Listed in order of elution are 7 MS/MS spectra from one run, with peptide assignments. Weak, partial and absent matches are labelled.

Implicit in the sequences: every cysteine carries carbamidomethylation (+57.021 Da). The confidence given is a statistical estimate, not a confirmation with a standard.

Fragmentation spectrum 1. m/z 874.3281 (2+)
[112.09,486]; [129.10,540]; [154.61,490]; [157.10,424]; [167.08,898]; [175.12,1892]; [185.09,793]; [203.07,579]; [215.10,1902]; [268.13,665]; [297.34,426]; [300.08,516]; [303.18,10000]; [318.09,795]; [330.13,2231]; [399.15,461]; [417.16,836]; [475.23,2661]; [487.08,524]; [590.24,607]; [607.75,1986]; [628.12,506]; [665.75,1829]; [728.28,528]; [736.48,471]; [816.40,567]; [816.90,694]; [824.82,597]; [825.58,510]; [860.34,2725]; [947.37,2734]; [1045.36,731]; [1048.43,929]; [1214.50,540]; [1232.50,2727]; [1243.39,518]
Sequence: VDDSPSTSGGS(ph)SDGDQR as its M+1 isotope 0.50; alternatively VDDSPSTSGGSS(ph)DGDQR as its M+1 isotope 0.45
From protein: Ubiquitin-conjugating enzyme E2 E2 (UBE2E2, Q96LR5)
Fragment assignments (top candidate):
[112.09,486] = imm. R-NH3; [129.10,540] = ?; [154.61,490] = ?; [157.10,424] = int SP-CO; [167.08,898] = int SP-H2O; [175.12,1892] = y1+; [185.09,793] = int SP; [203.07,579] = int DS; [215.10,1902] = b2+; [268.13,665] = ?; [297.34,426] = ?; [300.08,516] = int DDS-H2O; [303.18,10000] = y2+; [318.09,795] = int DDS; [330.13,2231] = b3+; [399.15,461] = b4-H2O+; [417.16,836] = b4+; [475.23,2661] = y4+; [487.08,524] = ?; [590.24,607] = ?; [607.75,1986] = ?; [628.12,506] = ?; [665.75,1829] = y13++; [728.28,528] = ?; [736.48,471] = ?; [816.40,567] = ?; [816.90,694] = ?; [824.82,597] = ?; [825.58,510] = ?; [860.34,2725] = y9-H3PO4+; [947.37,2734] = ?; [1045.36,731] = y10+; [1048.43,929] = y11-H3PO4+; [1214.50,540] = ?; [1232.50,2727] = ?; [1243.39,518] = ?

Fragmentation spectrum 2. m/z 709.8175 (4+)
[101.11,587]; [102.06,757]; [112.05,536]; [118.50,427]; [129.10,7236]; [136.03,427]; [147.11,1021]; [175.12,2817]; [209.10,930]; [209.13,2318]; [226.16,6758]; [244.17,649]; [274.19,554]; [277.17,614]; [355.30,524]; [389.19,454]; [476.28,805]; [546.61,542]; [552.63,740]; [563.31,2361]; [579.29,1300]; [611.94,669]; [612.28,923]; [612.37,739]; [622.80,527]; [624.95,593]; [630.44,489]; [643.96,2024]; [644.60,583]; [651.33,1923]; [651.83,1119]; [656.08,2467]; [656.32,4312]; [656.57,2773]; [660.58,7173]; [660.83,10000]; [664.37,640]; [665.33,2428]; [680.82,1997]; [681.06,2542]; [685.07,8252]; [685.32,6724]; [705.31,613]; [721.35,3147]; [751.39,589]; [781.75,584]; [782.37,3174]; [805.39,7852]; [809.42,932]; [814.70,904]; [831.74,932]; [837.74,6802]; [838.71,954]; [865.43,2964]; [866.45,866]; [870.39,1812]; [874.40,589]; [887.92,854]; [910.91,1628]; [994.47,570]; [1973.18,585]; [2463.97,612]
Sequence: KPS(ph)GGSSRGNSRPGT(ph)PSAEGGSTSSTLR as its M+1 isotope 0.15; alternatively KPSGGSS(ph)RGNSRPGT(ph)PSAEGGSTSSTLR as its M+1 isotope 0.10; alternatively KPSGGSSRGNSRPGT(ph)PS(ph)AEGGSTSSTLR as its M+1 isotope 0.05; alternatively KPSGGS(ph)SRGNSRPGT(ph)PSAEGGSTSSTLR as its M+1 isotope 0.05; alternatively something else 0.65
Fragment assignments (top candidate):
[101.11,587] = a1+; [102.06,757] = imm. E; [112.05,536] = ?; [118.50,427] = ?; [129.10,7236] = ?; [136.03,427] = ?; [147.11,1021] = ?; [175.12,2817] = y1+; [209.10,930] = ?; [209.13,2318] = b2-NH3+; [226.16,6758] = b2+; [244.17,649] = ?; [274.19,554] = ?; [277.17,614] = ?; [355.30,524] = ?; [389.19,454] = ?; [476.28,805] = y4+; [546.61,542] = ?; [552.63,740] = ?; [563.31,2361] = y5+; [579.29,1300] = ?; [611.94,669] = ?; [612.28,923] = ?; [612.37,739] = ?; [622.80,527] = ?; [624.95,593] = ?; [630.44,489] = ?; [643.96,2024] = ?; [644.60,583] = ?; [651.33,1923] = ?; [651.83,1119] = ?; [656.08,2467] = ?; [656.32,4312] = ?; [656.57,2773] = ?; [660.58,7173] = ?; [660.83,10000] = ?; [664.37,640] = y6+; [665.33,2428] = ?; [680.82,1997] = ?; [681.06,2542] = ?; [685.07,8252] = precursor-H3PO4++++; [685.32,6724] = precursor-H3PO4++++ M+1; [705.31,613] = precursor-NH3++++; [721.35,3147] = ?; [751.39,589] = y7+; [781.75,584] = ?; [782.37,3174] = ?; [805.39,7852] = ?; [809.42,932] = ?; [814.70,904] = ?; [831.74,932] = ?; [837.74,6802] = ?; [838.71,954] = ?; [865.43,2964] = y9+; [866.45,866] = ?; [870.39,1812] = ?; [874.40,589] = ?; [887.92,854] = ?; [910.91,1628] = ?; [994.47,570] = y10+; [1973.18,585] = ?; [2463.97,612] = ?

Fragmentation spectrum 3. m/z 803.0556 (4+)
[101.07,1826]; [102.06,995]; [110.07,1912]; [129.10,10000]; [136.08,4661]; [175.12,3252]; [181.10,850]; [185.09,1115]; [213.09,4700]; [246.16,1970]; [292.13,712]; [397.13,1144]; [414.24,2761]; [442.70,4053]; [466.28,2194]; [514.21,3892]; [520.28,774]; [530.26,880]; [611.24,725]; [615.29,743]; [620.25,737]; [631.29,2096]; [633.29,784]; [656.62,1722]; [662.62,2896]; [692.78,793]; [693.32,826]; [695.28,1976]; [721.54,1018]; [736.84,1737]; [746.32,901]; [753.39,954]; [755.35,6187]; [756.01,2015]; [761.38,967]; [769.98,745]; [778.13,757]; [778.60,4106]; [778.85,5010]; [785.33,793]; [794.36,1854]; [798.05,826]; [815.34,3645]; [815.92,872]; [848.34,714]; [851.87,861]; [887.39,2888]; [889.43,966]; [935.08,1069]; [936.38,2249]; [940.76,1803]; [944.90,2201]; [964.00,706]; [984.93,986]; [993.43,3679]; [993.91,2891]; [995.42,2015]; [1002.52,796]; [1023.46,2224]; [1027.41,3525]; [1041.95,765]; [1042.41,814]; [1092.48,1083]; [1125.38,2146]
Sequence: KGLN(deam)GCDS(ph)PDPDADDSVGHS(ph)PESEDKYR as its M+1 isotope 0.90
Formula: C123H188N36O59P2S | Theoretical neutral mass: 3207.2013 Da | Explained intensity: 49% | From protein: Myocyte-specific enhancer factor 2C (MEF2C, Q06413)
Fragment assignments:
[101.07,1826] = ?; [102.06,995] = imm. E; [110.07,1912] = imm. H; [129.10,10000] = ?; [136.08,4661] = imm. Y; [175.12,3252] = y1+; [181.10,850] = ?; [185.09,1115] = int PD-CO; [213.09,4700] = int PD; [246.16,1970] = ?; [292.13,712] = ?; [397.13,1144] = ?; [414.24,2761] = b4+; [442.70,4053] = ?; [466.28,2194] = y3+; [514.21,3892] = b10-H3PO4++; [520.28,774] = ?; [530.26,880] = ?; [611.24,725] = ?; [615.29,743] = y10-H3PO4++; [620.25,737] = b12-H3PO4++; [631.29,2096] = b6+; [633.29,784] = ?; [656.62,1722] = ?; [662.62,2896] = ?; [692.78,793] = y11++; [693.32,826] = y5-NH3+; [695.28,1976] = y18+++; [721.54,1018] = ?; [736.84,1737] = y13-H3PO4++; [746.32,901] = b7+; [753.39,954] = ?; [755.35,6187] = ?; [756.01,2015] = ?; [761.38,967] = ?; [769.98,745] = ?; [778.13,757] = ?; [778.60,4106] = ?; [778.85,5010] = ?; [785.33,793] = ?; [794.36,1854] = y14-H3PO4++; [798.05,826] = ?; [815.34,3645] = b8-H3PO4+; [815.92,872] = ?; [848.34,714] = ?; [851.87,861] = y15-H3PO4++; [887.39,2888] = y16-H3PO4++; [889.43,966] = ?; [935.08,1069] = ?; [936.38,2249] = y16++; [940.76,1803] = ?; [944.90,2201] = y17-H3PO4++; [964.00,706] = ?; [984.93,986] = ?; [993.43,3679] = y18-H3PO4++; [993.91,2891] = ?; [995.42,2015] = ?; [1002.52,796] = ?; [1023.46,2224] = y8+; [1027.41,3525] = b10-H3PO4+; [1041.95,765] = ?; [1042.41,814] = y18++; [1092.48,1083] = y9-H3PO4+; [1125.38,2146] = b10+

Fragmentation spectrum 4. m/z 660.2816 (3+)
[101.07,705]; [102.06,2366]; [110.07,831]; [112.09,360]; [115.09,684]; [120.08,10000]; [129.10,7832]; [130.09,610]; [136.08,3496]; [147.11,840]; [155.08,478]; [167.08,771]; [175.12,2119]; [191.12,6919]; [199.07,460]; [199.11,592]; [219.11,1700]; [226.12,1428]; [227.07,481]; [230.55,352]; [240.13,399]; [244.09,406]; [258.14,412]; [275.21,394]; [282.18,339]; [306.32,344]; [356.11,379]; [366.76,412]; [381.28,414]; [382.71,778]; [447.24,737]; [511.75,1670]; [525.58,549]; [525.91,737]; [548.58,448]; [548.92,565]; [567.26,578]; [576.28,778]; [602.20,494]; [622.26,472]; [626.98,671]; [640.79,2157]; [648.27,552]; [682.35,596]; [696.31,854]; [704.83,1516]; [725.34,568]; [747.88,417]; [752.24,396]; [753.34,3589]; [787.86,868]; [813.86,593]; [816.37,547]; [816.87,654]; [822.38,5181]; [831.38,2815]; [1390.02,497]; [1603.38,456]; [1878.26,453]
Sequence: AFSS(ph)PQEEEEAGFTGRR as its M+1 isotope 0.95
Formula: C80H121N24O33P | Theoretical neutral mass: 1976.8265 Da | Explained intensity: 53% | From protein: Elongin-A (ELOA, Q14241)
Fragment assignments:
[101.07,705] = imm. Q; [102.06,2366] = imm. E; [110.07,831] = ?; [112.09,360] = imm. R-NH3; [115.09,684] = ?; [120.08,10000] = imm. F; [129.10,7832] = ?; [130.09,610] = ?; [136.08,3496] = ?; [147.11,840] = ?; [155.08,478] = ?; [167.08,771] = ?; [175.12,2119] = y1+; [191.12,6919] = a2+; [199.07,460] = ?; [199.11,592] = ?; [219.11,1700] = b2+; [226.12,1428] = int PQ; [227.07,481] = ?; [230.55,352] = ?; [240.13,399] = ?; [244.09,406] = ?; [258.14,412] = ?; [275.21,394] = ?; [282.18,339] = ?; [306.32,344] = ?; [356.11,379] = ?; [366.76,412] = ?; [381.28,414] = ?; [382.71,778] = y7++; [447.24,737] = y8++; [511.75,1670] = y9++; [525.58,549] = ?; [525.91,737] = ?; [548.58,448] = ?; [548.92,565] = ?; [567.26,578] = ?; [576.28,778] = y10++; [602.20,494] = ?; [622.26,472] = ?; [626.98,671] = ?; [640.79,2157] = y11++; [648.27,552] = ?; [682.35,596] = ?; [696.31,854] = y12-NH3++; [704.83,1516] = y12++; [725.34,568] = ?; [747.88,417] = ?; [752.24,396] = ?; [753.34,3589] = y13++; [787.86,868] = y14-H3PO4++; [813.86,593] = ?; [816.37,547] = ?; [816.87,654] = ?; [822.38,5181] = ?; [831.38,2815] = y15-H3PO4++; [1390.02,497] = ?; [1603.38,456] = ?; [1878.26,453] = ?

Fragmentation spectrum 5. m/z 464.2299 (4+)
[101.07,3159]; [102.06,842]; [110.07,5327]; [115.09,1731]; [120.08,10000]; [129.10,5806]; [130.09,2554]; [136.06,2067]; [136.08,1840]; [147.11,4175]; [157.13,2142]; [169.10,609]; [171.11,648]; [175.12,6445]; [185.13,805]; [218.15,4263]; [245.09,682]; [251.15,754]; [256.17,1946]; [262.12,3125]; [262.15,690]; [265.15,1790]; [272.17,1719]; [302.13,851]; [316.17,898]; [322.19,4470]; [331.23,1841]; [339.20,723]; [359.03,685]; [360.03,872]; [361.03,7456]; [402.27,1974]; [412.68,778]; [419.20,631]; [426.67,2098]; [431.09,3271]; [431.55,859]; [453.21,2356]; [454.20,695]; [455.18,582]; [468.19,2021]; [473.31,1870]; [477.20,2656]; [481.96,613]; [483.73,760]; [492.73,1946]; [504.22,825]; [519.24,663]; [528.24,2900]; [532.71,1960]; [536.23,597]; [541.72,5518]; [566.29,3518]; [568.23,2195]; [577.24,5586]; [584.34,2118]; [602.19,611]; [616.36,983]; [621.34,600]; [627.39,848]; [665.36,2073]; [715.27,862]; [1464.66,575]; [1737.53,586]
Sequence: YRS(ph)DIHTEAVQAALAK as its M+1 isotope 0.98
Formula: C77H126N23O28P | Theoretical neutral mass: 1851.8880 Da | Explained intensity: 51% | From protein: Disco-interacting protein 2 homolog B (DIP2B, Q9P265)
Fragment assignments:
[101.07,3159] = imm. Q; [102.06,842] = imm. E; [110.07,5327] = imm. H; [115.09,1731] = ?; [120.08,10000] = ?; [129.10,5806] = y1-H2O+; [130.09,2554] = y1-NH3+; [136.06,2067] = ?; [136.08,1840] = imm. Y; [147.11,4175] = y1+; [157.13,2142] = int AL-CO; [169.10,609] = ?; [171.11,648] = int AV; [175.12,6445] = ?; [185.13,805] = int AL; [218.15,4263] = y2+; [245.09,682] = ?; [251.15,754] = ?; [256.17,1946] = int AAL; [262.12,3125] = ?; [262.15,690] = ?; [265.15,1790] = ?; [272.17,1719] = ?; [302.13,851] = int TEA; [316.17,898] = ?; [322.19,4470] = ?; [331.23,1841] = y3+; [339.20,723] = ?; [359.03,685] = ?; [360.03,872] = ?; [361.03,7456] = ?; [402.27,1974] = y4+; [412.68,778] = ?; [419.20,631] = ?; [426.67,2098] = b6++; [431.09,3271] = ?; [431.55,859] = ?; [453.21,2356] = ?; [454.20,695] = ?; [455.18,582] = ?; [468.19,2021] = b7-H2O++; [473.31,1870] = y5+; [477.20,2656] = b7++; [481.96,613] = ?; [483.73,760] = ?; [492.73,1946] = b8-H3PO4++; [504.22,825] = b4-H3PO4+; [519.24,663] = ?; [528.24,2900] = b9-H3PO4++; [532.71,1960] = b8-H2O++; [536.23,597] = ?; [541.72,5518] = b8++; [566.29,3518] = ?; [568.23,2195] = b9-H2O++; [577.24,5586] = b9++; [584.34,2118] = y6-NH3+; [602.19,611] = b4+; [616.36,983] = ?; [621.34,600] = ?; [627.39,848] = ?; [665.36,2073] = ?; [715.27,862] = ?; [1464.66,575] = ?; [1737.53,586] = ?

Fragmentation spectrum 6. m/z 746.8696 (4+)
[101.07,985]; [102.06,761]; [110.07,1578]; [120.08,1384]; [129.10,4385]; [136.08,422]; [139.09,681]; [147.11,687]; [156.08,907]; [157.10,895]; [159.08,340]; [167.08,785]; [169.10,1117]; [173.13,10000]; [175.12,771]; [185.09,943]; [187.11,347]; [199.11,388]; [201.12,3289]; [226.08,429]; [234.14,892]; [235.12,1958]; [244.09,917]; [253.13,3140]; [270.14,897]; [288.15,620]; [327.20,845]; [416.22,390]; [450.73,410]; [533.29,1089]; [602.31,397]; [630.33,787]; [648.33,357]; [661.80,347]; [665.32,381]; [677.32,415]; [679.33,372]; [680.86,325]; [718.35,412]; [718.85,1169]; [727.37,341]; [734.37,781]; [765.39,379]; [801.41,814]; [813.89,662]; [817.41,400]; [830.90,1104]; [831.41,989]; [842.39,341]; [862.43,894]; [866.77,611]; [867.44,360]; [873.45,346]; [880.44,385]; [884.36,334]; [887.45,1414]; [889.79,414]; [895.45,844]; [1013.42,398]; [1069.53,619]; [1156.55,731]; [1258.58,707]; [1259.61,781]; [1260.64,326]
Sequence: TVSPSTIRDGPSSAPATPTKAPYS(ph)PTTSK as its M+2 isotope 0.80; alternatively TVSPSTIRDGPSSAPATPT(ph)KAPYSPTTSK as its M+2 isotope 0.05; alternatively something else 0.15
From protein: Deubiquitinating protein VCPIP1 (VCPIP1, Q96JH7)
Fragment assignments (top candidate):
[101.07,985] = ?; [102.06,761] = ?; [110.07,1578] = ?; [120.08,1384] = ?; [129.10,4385] = y1-H2O+; [136.08,422] = imm. Y; [139.09,681] = ?; [147.11,687] = y1+; [156.08,907] = ?; [157.10,895] = int SP-CO; [159.08,340] = int SA; [167.08,785] = int SP-H2O; [169.10,1117] = int AP; [173.13,10000] = a2+; [175.12,771] = ?; [185.09,943] = int SP; [187.11,347] = int VS; [199.11,388] = int TP; [201.12,3289] = b2+; [226.08,429] = ?; [234.14,892] = y2+; [235.12,1958] = ?; [244.09,917] = ?; [253.13,3140] = ?; [270.14,897] = b3-H2O+; [288.15,620] = b3+; [327.20,845] = int PTK; [416.22,390] = ?; [450.73,410] = ?; [533.29,1089] = y5+; [602.31,397] = y6-H3PO4+; [630.33,787] = y12-H3PO4++; [648.33,357] = ?; [661.80,347] = ?; [665.32,381] = ?; [677.32,415] = ?; [679.33,372] = y12++; [680.86,325] = y13-H3PO4++; [718.35,412] = b15-H2O++; [718.85,1169] = b15-NH3++; [727.37,341] = b15++; [734.37,781] = ?; [765.39,379] = y7-H3PO4+; [801.41,814] = ?; [813.89,662] = y15++; [817.41,400] = ?; [830.90,1104] = ?; [831.41,989] = ?; [842.39,341] = ?; [862.43,894] = y8-H3PO4+; [866.77,611] = ?; [867.44,360] = ?; [873.45,346] = ?; [880.44,385] = ?; [884.36,334] = ?; [887.45,1414] = y18-H3PO4++; [889.79,414] = ?; [895.45,844] = ?; [1013.42,398] = y9-H2O+; [1069.53,619] = ?; [1156.55,731] = ?; [1258.58,707] = ?; [1259.61,781] = ?; [1260.64,326] = ?

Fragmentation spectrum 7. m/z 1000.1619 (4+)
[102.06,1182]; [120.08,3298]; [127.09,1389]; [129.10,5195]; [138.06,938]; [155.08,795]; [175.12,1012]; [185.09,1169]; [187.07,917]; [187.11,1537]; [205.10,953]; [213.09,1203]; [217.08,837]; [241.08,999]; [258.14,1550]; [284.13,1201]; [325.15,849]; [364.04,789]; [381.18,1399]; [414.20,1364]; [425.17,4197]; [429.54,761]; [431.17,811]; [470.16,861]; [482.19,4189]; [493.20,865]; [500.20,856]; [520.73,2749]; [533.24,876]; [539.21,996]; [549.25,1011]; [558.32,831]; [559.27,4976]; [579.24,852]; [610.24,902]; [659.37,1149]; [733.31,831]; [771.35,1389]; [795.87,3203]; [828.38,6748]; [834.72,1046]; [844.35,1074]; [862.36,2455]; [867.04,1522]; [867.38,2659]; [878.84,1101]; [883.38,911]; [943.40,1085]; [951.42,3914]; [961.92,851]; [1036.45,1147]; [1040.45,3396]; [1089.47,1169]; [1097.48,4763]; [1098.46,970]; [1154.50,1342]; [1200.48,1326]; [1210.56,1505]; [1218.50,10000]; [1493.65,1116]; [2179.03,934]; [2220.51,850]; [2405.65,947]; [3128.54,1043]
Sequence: EELRGGGGDM(ox)AEPS(ph)EAGDAPPDDGPPGELGPDGPDGPEEK as its M+1 isotope 0.90
Formula: C160H243N44O72PS | Theoretical neutral mass: 3995.6164 Da | Explained intensity: 66% | From protein: U1 small nuclear ribonucleoprotein 70 kDa (SNRNP70, P08621)
Fragment assignments:
[102.06,1182] = a1+; [120.08,3298] = ?; [127.09,1389] = int GP-CO; [129.10,5195] = y1-H2O+; [138.06,938] = ?; [155.08,795] = int GP; [175.12,1012] = ?; [185.09,1169] = int PD-CO; [187.07,917] = int DA; [187.11,1537] = ?; [205.10,953] = ?; [213.09,1203] = int PD; [217.08,837] = ?; [241.08,999] = b2-H2O+; [258.14,1550] = y2-H2O+; [284.13,1201] = int DAP; [325.15,849] = ?; [364.04,789] = ?; [381.18,1399] = int DAPP; [414.20,1364] = ?; [425.17,4197] = int PPDD; [429.54,761] = ?; [431.17,811] = ?; [470.16,861] = ?; [482.19,4189] = int PPDDG; [493.20,865] = ?; [500.20,856] = ?; [520.73,2749] = y10++; [533.24,876] = ?; [539.21,996] = int PDGPDG; [549.25,1011] = y11++; [558.32,831] = ?; [559.27,4976] = y5+; [579.24,852] = int PPDDGP; [610.24,902] = ?; [659.37,1149] = ?; [733.31,831] = ?; [771.35,1389] = y7+; [795.87,3203] = y16++; [828.38,6748] = y8+; [834.72,1046] = ?; [844.35,1074] = ?; [862.36,2455] = ?; [867.04,1522] = ?; [867.38,2659] = ?; [878.84,1101] = b18-H3PO4++; [883.38,911] = ?; [943.40,1085] = y9+; [951.42,3914] = ?; [961.92,851] = ?; [1036.45,1147] = y21++; [1040.45,3396] = y10+; [1089.47,1169] = b11+; [1097.48,4763] = y11+; [1098.46,970] = ?; [1154.50,1342] = b12-CH4SO+; [1200.48,1326] = b12-H2O+; [1210.56,1505] = y12+; [1218.50,10000] = b12+; [1493.65,1116] = y15+; [2179.03,934] = ?; [2220.51,850] = ?; [2405.65,947] = ?; [3128.54,1043] = ?

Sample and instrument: The material is from Homo sapiens. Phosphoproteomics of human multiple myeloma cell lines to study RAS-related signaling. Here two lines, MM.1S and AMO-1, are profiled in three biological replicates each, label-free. The sample: health: multiple myeloma; strain: AMO-1; extract: phosphopeptide enrichment (Fe3+-IMAC). Proteolysis: trypsin. Measured on Q Exactive Plus (HCD).